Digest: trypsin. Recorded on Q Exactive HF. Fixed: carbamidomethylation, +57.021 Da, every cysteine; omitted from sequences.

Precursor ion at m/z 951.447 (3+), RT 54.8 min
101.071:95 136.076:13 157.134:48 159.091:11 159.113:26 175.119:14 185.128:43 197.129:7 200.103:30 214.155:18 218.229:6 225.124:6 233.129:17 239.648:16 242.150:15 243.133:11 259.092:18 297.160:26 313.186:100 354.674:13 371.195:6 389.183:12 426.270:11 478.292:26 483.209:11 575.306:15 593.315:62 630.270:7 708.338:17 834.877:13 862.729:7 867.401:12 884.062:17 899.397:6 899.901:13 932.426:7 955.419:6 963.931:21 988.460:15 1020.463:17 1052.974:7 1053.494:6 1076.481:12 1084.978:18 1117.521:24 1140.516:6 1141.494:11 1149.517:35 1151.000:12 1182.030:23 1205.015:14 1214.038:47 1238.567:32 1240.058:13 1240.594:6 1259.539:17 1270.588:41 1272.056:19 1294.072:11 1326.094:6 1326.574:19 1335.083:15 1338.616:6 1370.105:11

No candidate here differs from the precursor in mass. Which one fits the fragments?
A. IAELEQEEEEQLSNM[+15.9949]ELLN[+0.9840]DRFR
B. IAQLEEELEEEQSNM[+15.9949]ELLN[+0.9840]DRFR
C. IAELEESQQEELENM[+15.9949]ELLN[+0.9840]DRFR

Option B. The matched b and y ions number 11 for A, 19 for B and 9 for C.

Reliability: very high
Peaks accounted for:
313.186	b3
101.071	Imm-Q
593.315	y4
157.134	a2
1214.038	y19(2+)
185.128	b2
1270.588	y20(2+)
1149.517	y18(2+)
1238.567	y20-64(2+)
200.103	internal AQ
297.160	y4(2+)
478.292	y3
1182.030	y19-64(2+)
963.931	y15(2+)
1084.978	y17(2+)
259.092	internal EE
214.155	internal QL-28
708.338	y5
1020.463	y16(2+)
239.648	y3(2+)
242.150	internal QL
575.306	y4-18
175.119	y1
1205.015	y19-18(2+)
834.877	y13(2+)
899.901	y14(2+) M+1
354.674	y5(2+)
1076.481	y17-17(2+)
867.401	y14-64(2+)
1370.105	y22(2+)
243.133	internal LE
426.270	b4
899.397	y14(2+)
371.195	internal QLE
225.124	internal LE-18
955.419	y15-17(2+)
1140.516	y18-18(2+)
1326.094	y21-17(2+)